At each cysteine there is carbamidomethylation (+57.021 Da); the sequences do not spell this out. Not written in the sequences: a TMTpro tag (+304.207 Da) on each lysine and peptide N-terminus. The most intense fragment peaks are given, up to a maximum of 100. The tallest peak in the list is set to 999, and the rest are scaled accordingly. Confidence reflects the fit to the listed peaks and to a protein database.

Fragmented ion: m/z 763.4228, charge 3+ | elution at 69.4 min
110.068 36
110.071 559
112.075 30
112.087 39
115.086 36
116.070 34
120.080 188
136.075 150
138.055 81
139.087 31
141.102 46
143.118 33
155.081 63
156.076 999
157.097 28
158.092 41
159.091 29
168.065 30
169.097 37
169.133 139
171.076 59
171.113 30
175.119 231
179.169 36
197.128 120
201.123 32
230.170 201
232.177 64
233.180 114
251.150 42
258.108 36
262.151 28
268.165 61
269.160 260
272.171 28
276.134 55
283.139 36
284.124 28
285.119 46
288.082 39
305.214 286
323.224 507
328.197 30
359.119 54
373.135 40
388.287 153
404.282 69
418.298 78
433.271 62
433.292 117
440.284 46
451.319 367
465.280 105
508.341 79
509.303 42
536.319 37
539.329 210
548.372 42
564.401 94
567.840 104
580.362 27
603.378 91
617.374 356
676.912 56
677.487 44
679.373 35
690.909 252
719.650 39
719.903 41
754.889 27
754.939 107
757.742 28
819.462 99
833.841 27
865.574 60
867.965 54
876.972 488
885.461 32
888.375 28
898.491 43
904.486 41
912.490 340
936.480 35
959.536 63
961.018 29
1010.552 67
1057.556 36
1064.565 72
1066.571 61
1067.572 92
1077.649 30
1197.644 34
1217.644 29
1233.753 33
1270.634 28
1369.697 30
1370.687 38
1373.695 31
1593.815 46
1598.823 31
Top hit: QKPDGVFQEDAPVIH, firm, 99%
Modified residues: only the fixed ones | Chemical formula: C91[13C]14H164N22[15N]4O30 | Theoretical neutral mass: 2287.2458 Da | Precursor error: +0.3 ppm | Intensity explained: 56% | Bond coverage: 13 of 14 | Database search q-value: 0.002 | Organism: Homo sapiens | Termini: one end was not made by the enzyme | Order not shown by the fragments: P3-D4
Peak identities:
* 156.076 = y1 +H
* 269.160 = y2 +I
* 465.280 = y4 +PV
* 536.319 = y5 +A
* 433.271 = b1 +Q
* 865.574 = b2 +K
* 433.292 = b2++
* 1077.649 = b4 +PD
* 539.329 = b4++
* 567.840 = b5++ +G
* 1233.753 = b6 +V
* 617.374 = b6++
* 690.909 = b7++ +F
* 754.939 = b8++ +Q
* 819.462 = b9++ +E
* 876.972 = b10++ +D
* 912.490 = b11++ +A
* 961.018 = b12++ +P
* 1010.552 = b13++ +V
* 251.150 = y2-H2O
* 867.965 = b10-H2O++
* 757.742 = precursor-NH3+++
* 141.102 = int(AP-CO)
* 157.097 = int(GV)
* 169.097 = int(AP)
* 169.133 = int(PV-CO)
* 197.128 = int(PV)
* 258.108 = int(QE)
* 268.165 = int(APV)
* 276.134 = int(FQ)
* 284.124 = int(DAP)
* 373.135 = int(QED)
* 110.071 = H immonium
* 120.080 = F immonium
* 305.214 = cleaved tag

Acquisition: The sample is from Homo sapiens. For digestion, trypsin was used. Instrument and fragmentation method: Orbitrap Exploris 480, HCD.